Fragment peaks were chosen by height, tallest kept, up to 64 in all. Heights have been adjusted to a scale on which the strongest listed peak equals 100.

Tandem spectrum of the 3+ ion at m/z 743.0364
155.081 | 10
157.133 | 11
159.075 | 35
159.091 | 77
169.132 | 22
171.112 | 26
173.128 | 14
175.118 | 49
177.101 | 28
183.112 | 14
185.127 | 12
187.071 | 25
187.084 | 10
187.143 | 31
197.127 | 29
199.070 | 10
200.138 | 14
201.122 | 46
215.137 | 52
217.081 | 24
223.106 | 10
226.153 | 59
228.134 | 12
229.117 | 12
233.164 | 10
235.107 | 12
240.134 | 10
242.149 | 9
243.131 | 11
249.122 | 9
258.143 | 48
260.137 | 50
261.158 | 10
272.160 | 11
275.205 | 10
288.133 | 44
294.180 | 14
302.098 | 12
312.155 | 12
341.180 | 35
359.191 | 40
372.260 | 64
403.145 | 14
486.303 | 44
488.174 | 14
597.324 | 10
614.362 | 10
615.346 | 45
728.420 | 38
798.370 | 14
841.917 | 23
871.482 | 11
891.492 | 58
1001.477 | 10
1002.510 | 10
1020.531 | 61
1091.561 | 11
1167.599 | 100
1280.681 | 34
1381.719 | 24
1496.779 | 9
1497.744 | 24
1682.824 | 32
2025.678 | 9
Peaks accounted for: 275.205 -> y2, 372.260 -> y3, 486.303 -> y4, 615.346 -> y5, 728.420 -> y6, 891.492 -> y7, 1020.531 -> y8, 1167.599 -> y9, 1280.681 -> y10, 1381.719 -> y11, 1496.779 -> y12, 1682.824 -> y14, 841.917 -> y14++, 258.143 -> b3, 359.191 -> b4, 597.324 -> y5-H2O, 1002.510 -> y8-H2O, 240.134 -> b3-H2O, 341.180 -> b4-H2O, 159.075 -> internal GE-CO, 171.112 -> internal GI, 187.071 -> internal GE, 187.143 -> internal IT-CO, 197.127 -> internal IT-H2O, 199.070 -> internal DT-H2O, 215.137 -> internal IT, 217.081 -> internal DT, 226.153 -> internal PK, 233.164 -> internal LF-CO, 243.131 -> internal LE, 260.137 -> internal TW-CO, 261.158 -> internal LF, 272.160 -> internal GIT, 288.133 -> internal TW, 302.098 -> internal GED, 403.145 -> internal GEDT, 488.174 -> internal WGED, 159.091 -> imm(W)
Leading candidate: SGITWGEDTLFEYLENPKK (98%)
PTMs: none; Theoretical neutral mass: 2226.0845 Da; Share of listed intensity explained: 75%; Bonds covered: 14 of 18; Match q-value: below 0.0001; Protein match: Cytochrome c domain-containing protein (PTTT1_LOCUS8145, A0A8J9SZX4); Organism: Phaeodactylum tricornutum; Residues whose order the peaks leave open: S1-I3, G6-E7

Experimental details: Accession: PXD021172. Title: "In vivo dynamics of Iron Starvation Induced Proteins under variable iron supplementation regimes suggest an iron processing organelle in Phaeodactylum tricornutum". This sample is of Phaeodactylum tricornutum origin. Experimental condition: material: cells. Digested with trypsin. For these measurements the instrument was Q Exactive Plus.